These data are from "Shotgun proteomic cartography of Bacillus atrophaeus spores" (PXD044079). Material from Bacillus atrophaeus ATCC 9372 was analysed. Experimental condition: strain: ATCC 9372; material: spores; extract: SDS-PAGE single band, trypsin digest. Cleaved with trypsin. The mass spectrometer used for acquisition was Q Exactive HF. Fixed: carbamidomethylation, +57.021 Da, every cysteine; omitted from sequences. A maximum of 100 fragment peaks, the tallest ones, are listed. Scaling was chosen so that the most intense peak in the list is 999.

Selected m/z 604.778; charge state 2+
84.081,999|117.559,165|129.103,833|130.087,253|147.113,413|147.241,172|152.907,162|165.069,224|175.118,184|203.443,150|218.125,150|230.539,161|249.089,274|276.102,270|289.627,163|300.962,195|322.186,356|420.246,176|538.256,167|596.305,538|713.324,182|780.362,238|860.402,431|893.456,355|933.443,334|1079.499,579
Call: M[+15.9949]QTVDNEDIK, probability 60%
Labelled peaks:
m/z 147.113: y1 +K
m/z 933.443: y8
m/z 276.102: b2 +M[+15.9949]Q
m/z 129.103: y1-H2O
m/z 130.087: y1-NH3
m/z 84.081: K-NH3 immonium